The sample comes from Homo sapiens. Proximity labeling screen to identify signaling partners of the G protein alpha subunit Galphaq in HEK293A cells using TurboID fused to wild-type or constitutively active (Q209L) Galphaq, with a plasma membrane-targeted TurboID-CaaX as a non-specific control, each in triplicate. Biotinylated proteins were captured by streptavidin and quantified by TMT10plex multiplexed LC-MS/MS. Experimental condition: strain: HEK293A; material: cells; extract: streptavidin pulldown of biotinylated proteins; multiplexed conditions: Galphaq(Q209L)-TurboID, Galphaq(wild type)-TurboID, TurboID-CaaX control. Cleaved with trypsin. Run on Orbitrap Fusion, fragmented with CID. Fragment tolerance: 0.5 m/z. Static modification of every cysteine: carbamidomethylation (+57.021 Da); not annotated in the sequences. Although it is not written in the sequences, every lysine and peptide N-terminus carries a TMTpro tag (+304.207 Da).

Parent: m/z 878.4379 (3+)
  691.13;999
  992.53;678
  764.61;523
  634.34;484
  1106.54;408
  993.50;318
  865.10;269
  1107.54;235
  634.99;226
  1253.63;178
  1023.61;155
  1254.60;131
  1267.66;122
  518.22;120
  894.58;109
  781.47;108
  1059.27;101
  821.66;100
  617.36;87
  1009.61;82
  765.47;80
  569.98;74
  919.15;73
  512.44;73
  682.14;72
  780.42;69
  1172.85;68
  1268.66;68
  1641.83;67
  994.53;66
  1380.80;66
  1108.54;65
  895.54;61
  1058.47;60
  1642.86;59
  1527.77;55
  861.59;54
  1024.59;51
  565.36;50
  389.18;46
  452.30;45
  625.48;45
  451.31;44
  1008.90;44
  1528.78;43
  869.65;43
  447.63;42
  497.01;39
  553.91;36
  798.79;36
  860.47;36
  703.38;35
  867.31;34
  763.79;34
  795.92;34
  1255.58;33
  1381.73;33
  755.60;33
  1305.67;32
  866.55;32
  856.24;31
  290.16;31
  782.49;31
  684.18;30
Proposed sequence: FLSEIEDELFNPDYVEVDR (confidence 99%)
Modified residues: only the fixed ones | Calculated mass: 2632.2869 Da | Bond coverage: 14 of 18 | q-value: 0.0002 | Protein's organism: Homo sapiens | Precursor neutral mass: 2632.292 Da | Order not shown by the fragments: S3-E4, D7-E8, P12-D13, D18-R19
Ions assigned:
  691.13;999 (b9++)
  992.53;678 (y8)
  764.61;523 (b10++)
  634.34;484 (b8++ or b3-H2O)
  1106.54;408 (y9)
  993.50;318 (y8 isotope)
  865.10;269 (?)
  1107.54;235 (y9 isotope)
  634.99;226 (?)
  1253.63;178 (y10)
  1023.61;155 (b6)
  1254.60;131 (y10 isotope)
  1267.66;122 (b8)
  518.22;120 (y4)
  894.58;109 (b5)
  781.47;108 (b4)
  1059.27;101 (?)
  821.66;100 (b11++)
  617.36;87 (y5)
  1009.61;82 (?)
  765.47;80 (?)
  569.98;74 (?)
  919.15;73 (?)
  512.44;73 (?)
  682.14;72 (?)
  780.42;69 (y6)
  1172.85;68 (b17++)
  1268.66;68 (b8 isotope)
  1641.83;67 (b11)
  994.53;66 (?)
  1380.80;66 (b9)
  1108.54;65 (?)
  895.54;61 (?)
  1058.47;60 (b15++)
  1642.86;59 (b11 isotope)
  1527.77;55 (b10)
  861.59;54 (?)
  1024.59;51 (b6 isotope)
  565.36;50 (b2)
  389.18;46 (y3)
  452.30;45 (b1)
  625.48;45 (?)
  451.31;44 (?)
  1008.90;44 (?)
  1528.78;43 (b10 isotope)
  869.65;43 (?)
  447.63;42 (?)
  497.01;39 (?)
  553.91;36 (y9++)
  798.79;36 (?)
  860.47;36 (?)
  703.38;35 (?)
  867.31;34 (?)
  763.79;34 (?)
  795.92;34 (?)
  1255.58;33 (?)
  1381.73;33 (b9 isotope)
  755.60;33 (b10-H2O++)
  1305.67;32 (?)
  866.55;32 (a5)
  856.24;31 (?)
  290.16;31 (y2)
  782.49;31 (b4 isotope)
  684.18;30 (?)